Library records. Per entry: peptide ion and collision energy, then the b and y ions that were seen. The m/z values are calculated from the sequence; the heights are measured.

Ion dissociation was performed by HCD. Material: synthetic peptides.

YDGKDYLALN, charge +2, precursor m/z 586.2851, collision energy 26
* 133.061: 87% y1
* 246.145: 31% y2
* 279.098: 11% b2
* 317.182: 4% y3
* 428.198: 5% b7++
* 463.716: 5% b8++
* 464.214: 6% b4
* 520.258: 3% b9++
* 579.241: 6% b5
* 742.304: 6% b6
* 855.388: 28% b7
* 893.473: 11% y8
* 926.425: 100% b8
* 1008.500: 9% y9
* 1039.510: 48% b9

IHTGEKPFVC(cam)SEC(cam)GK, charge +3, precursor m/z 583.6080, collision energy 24
* 204.134: 1% y2
* 251.150: 37% b2
* 352.198: 5% b3
* 364.165: 2% y3
* 455.743: 2% b8++
* 505.277: 2% b9++
* 542.234: 6% y9++
* 580.240: 3% y5
* 585.292: 1% b10++
* 606.281: 3% y10++
* 666.357: 1% b6
* 670.802: 1% y11++
* 699.313: 14% y12++
* 740.270: 8% y6
* 749.837: 100% y13++
* 818.366: 2% y14++
* 839.339: 3% y7
* 986.407: 1% y8
* 1083.460: 7% y9

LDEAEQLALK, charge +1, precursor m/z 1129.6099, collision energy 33
* 147.113: 13% y1
* 229.118: 22% b2
* 260.197: 21% y2
* 331.234: 46% y3
* 358.161: 44% b3
* 429.198: 54% b4
* 444.318: 71% y4
* 558.241: 64% b5
* 572.377: 44% y5
* 686.299: 100% b6
* 701.419: 26% y6
* 772.456: 21% y7
* 799.383: 72% b7
* 870.420: 64% b8
* 901.499: 34% y8
* 983.504: 16% b9
* 1016.526: 8% y9

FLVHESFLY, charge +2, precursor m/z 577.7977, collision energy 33
* 182.081: 100% y1
* 261.160: 5% b2
* 295.165: 14% y2
* 357.184: 2% b6++
* 497.287: 12% b4
* 626.330: 21% b5
* 713.362: 45% b6
* 860.430: 55% b7
* 894.436: 2% y7
* 973.514: 18% b8